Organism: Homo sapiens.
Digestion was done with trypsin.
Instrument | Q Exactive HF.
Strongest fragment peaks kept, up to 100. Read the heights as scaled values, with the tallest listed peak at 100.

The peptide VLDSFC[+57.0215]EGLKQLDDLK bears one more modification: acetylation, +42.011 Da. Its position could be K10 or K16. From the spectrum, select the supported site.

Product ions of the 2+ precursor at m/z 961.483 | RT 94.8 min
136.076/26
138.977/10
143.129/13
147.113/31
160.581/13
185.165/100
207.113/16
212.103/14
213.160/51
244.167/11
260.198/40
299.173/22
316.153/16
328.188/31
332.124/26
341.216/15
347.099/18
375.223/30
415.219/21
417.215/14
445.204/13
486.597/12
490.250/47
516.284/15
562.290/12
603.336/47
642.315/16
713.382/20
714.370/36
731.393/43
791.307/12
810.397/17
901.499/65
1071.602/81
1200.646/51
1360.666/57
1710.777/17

The modified site is K10, giving VLDSFC[+57.0215]EGLK[+42.0106]QLDDLK. Placement on K10 fits y(4) at 490.250, y(5) at 603.336 and y(6) at 731.393; placement on K16 does not.

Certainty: 0.99
Fragment matches:
147.11  y(1)
260.20  y(2)
375.22  y(3)
490.25  y(4)
603.34  y(5)
731.39  y(6)
901.50  y(7)
1071.60  y(9)
1200.65  y(10)
1360.67  y(11)
213.16  b(2)
328.19  b(3)
415.22  b(4)
562.29  b(5)
713.38  y(6)-H2O
714.37  y(6)-NH3
185.17  a(2)
299.17  internal K[+42.0106]Q
341.22  internal GLK[+42.0106]
347.10  internal C[+57.0215]EG